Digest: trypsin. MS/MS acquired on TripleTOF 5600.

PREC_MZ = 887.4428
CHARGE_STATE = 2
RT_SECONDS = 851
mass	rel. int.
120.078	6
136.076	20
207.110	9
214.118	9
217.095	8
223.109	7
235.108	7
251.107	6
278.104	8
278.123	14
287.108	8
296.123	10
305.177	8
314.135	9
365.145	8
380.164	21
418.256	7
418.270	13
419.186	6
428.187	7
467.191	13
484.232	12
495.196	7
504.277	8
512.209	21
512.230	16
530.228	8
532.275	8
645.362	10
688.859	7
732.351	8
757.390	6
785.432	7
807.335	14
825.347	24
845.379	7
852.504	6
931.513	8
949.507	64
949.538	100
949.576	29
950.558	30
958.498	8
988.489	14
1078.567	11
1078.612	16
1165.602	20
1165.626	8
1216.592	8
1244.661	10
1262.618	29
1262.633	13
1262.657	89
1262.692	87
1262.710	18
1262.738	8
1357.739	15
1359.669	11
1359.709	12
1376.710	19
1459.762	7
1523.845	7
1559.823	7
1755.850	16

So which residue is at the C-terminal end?
K, lysine.

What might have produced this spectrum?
{"FSYNPSEPGTYILSAK": 0.99}

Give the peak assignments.
120.078 → Imm-F
136.076 → Imm-Y
207.110 → a2
217.095 → b2-H2O
235.108 → b2
296.123 → int(PSE-H2O)
305.177 → y3
314.135 → int(PSE)
365.145 → int(SYN)
380.164 → b3-H2O
418.270 → y4
495.196 → b4-NH3
512.209 → b4
532.275 → int(PGTYI)
645.362 → int(PGTYIL)
688.859 → y13²⁺
807.335 → b7-H2O
825.347 → b7
931.513 → y9-H2O
949.538 → y9
1078.567 → y10
1165.602 → y11
1244.661 → y12-H2O
1262.657 → y12
1359.669 → y13-NH3
1376.710 → y13